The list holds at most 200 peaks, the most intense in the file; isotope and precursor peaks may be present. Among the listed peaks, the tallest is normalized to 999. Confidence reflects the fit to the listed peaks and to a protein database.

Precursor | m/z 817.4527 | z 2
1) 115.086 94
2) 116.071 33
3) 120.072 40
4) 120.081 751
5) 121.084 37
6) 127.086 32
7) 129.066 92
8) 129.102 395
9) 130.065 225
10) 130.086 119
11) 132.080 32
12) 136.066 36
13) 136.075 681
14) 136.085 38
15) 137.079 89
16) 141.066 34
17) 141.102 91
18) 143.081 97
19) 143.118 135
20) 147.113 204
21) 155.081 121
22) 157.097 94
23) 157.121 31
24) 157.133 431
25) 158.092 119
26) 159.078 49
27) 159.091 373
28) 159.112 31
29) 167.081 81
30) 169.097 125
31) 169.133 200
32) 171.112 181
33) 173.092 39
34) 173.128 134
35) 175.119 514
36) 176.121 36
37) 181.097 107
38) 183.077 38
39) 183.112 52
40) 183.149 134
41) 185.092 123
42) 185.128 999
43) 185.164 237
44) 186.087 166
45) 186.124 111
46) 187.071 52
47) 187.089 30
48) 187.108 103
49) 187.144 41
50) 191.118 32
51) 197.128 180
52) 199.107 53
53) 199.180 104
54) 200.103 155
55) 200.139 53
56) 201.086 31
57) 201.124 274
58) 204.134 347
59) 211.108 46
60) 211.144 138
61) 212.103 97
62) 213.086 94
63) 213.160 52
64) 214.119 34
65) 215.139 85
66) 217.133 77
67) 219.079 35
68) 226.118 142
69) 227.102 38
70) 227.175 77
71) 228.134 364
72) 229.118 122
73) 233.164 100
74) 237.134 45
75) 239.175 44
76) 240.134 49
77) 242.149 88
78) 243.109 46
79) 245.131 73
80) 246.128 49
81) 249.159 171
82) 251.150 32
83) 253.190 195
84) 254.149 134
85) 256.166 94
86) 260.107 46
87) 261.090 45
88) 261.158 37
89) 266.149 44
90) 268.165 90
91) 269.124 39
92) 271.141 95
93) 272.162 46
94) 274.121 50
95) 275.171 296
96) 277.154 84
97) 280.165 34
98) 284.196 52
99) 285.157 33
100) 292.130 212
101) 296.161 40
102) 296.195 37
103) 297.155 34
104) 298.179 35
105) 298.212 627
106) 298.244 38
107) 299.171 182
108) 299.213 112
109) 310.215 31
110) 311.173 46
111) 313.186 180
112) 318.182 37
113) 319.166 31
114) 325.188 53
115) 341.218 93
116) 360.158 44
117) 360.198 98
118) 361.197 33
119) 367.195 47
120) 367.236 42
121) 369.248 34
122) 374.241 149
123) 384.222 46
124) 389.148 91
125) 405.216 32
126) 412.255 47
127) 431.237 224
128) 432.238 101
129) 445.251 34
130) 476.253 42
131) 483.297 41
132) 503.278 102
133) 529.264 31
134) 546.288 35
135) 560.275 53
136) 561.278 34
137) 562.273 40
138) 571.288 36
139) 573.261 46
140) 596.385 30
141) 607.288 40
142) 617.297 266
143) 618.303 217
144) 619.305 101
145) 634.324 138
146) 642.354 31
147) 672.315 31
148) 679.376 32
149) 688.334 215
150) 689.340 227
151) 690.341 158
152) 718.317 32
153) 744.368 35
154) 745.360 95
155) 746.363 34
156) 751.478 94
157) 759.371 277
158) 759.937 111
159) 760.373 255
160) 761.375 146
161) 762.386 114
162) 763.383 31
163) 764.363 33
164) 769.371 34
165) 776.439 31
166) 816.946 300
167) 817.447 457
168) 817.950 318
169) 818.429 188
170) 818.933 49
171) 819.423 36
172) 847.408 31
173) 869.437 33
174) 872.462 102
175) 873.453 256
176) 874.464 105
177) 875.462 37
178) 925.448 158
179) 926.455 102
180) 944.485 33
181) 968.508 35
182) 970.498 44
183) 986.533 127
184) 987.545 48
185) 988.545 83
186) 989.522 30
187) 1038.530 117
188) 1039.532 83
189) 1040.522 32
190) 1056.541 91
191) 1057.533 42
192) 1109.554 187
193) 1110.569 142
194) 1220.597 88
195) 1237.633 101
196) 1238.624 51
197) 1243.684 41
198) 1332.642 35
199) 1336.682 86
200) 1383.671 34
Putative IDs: {"LAIVQALYQMEVAGK": "very high"}
Modifications: none; Elemental formula: C74H124N18O21S; Monoisotopic mass: 1632.8909 Da; Precursor error: -0.0 ppm; Intensity explained: 38%; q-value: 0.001; Neutral mass: 1632.891 Da; Order taken from the database: L1-A2, Y8-Q9
Identified fragments:
147.113,y_1
204.134,y_2
275.171,y_3
374.241,y_4
503.278,y_5
634.324,y_6
925.448,y_8
1038.530,y_9
1109.554,y_10
1237.633,y_11
1336.682,y_12
185.128,b_2
298.212,b_3
596.385,b_6
129.102,y_1-18
130.086,y_1-17
186.124,y_2-18
187.108,y_2-17
617.297,y_6-17
744.368,y_7-18
745.360,y_7-17
546.288,y_10-18^2
1220.597,y_11-17
157.133,a_2
817.447,p^2
228.134,VAG internal
284.196,AIV internal
299.171,VQA internal
313.186,QAL internal
341.218,IVQ internal
360.158,MEV internal
389.148,QME internal
405.216,LYQ internal
412.255,AIVQ internal
476.253,QALY internal
136.075,Y immonium
137.079,Y immonium+i
299.213,b_3+i
618.303,y_6-17+i
619.305,y_6-17+2i
746.363,y_7-17+i
817.950,p^2+i
926.455,y_8+i
1039.532,y_9+i

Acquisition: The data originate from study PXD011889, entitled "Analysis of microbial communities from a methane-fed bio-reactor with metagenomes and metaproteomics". Digestion enzyme: trypsin. MS2 spectra: HCD, acquired on Q Exactive Plus.